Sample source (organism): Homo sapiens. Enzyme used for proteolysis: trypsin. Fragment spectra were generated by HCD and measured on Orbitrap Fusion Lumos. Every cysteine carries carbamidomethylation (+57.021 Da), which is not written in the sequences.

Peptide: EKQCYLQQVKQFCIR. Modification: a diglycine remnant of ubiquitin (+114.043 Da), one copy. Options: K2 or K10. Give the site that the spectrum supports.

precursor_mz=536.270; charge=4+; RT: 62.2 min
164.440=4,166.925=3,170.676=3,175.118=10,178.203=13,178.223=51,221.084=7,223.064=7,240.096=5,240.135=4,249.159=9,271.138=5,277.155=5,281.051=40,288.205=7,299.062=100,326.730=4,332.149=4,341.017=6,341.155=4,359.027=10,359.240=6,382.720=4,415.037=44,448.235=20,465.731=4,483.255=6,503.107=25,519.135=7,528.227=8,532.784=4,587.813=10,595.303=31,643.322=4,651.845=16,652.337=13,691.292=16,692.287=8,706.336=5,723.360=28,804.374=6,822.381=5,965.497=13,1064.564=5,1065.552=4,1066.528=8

site: K10 | peptide: EKQCYLQQVK(gg)QFCIR. Fits K10, not K2: y6²⁺ at 483.255, y6 at 965.497 and y7 at 1064.564.

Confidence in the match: near certain, 99%
Labelled peaks: 175.118 is y1; 240.135 is b2-H2O; 288.205 is y2; 448.235 is y3; 483.255 is y6²⁺; 528.227 is b4-H2O; 532.784 is y7²⁺; 595.303 is y4; 652.337 is y9-NH3²⁺; 691.292 is b5-H2O; 706.336 is y5-NH3; 723.360 is y5; 804.374 is b6-H2O; 822.381 is b6; 965.497 is y6; 1064.564 is y7